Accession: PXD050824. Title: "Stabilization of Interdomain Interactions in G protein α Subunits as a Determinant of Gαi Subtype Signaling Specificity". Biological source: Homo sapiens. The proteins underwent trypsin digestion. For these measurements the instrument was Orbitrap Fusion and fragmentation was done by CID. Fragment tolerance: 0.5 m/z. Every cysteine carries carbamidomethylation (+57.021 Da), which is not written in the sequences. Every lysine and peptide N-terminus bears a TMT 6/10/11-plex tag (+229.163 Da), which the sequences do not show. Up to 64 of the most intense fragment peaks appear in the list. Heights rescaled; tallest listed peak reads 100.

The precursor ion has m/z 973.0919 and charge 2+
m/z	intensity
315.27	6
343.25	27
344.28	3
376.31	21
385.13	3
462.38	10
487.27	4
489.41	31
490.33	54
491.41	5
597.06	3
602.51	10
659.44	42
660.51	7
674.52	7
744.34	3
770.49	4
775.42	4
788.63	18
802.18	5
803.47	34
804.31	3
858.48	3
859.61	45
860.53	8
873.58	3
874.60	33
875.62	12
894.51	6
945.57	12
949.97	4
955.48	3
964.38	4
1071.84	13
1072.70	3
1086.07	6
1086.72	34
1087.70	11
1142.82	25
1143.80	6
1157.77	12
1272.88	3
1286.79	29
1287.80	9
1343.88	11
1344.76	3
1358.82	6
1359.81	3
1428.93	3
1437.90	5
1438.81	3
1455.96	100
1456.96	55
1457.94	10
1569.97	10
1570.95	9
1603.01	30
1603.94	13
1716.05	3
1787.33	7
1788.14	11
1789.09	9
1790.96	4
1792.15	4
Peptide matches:
1. LFPSEAVIAEGILK [99%]
PTMs: only the fixed ones | Formula: C86[13C]8H155N17[15N]2O24 | Theoretical neutral mass: 1944.1701 Da | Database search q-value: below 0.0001 | Source protein: Amphoterin-induced protein 2 (AMIGO2, Q86SJ2) | Measured neutral mass: 1944.169 Da | Order taken from the database: V7-I8
Fragment annotation: 315.27: a1 | 343.25: b1 | 376.31: y1 | 462.38: a2 | 489.41: y2 | 490.33: b2 | 491.41: b2+i | 602.51: y3 | 659.44: y4 | 660.51: y4+i | 674.52: b4 | 770.49: y5-H2O | 775.42: a5 | 788.63: y5 | 802.18: y13²⁺ | 803.47: b5 | 804.31: b5+i | 859.61: y6 | 860.53: y6+i | 874.60: b6 | 875.62: b6+i | 945.57: a7 | 964.38: p-H2O²⁺ | 1071.84: y8 | 1072.70: y8+i | 1086.72: b8 | 1087.70: b8+i | 1142.82: y9 | 1143.80: y9+i | 1157.77: b9 | 1286.79: b10 | 1287.80: b10+i | 1343.88: b11 | 1344.76: b11+i | 1358.82: y11 | 1359.81: y11+i | 1428.93: a12 | 1437.90: y12-H2O | 1455.96: y12 | 1569.97: b13 | 1570.95: b13+i | 1603.01: y13 | 1603.94: y13+i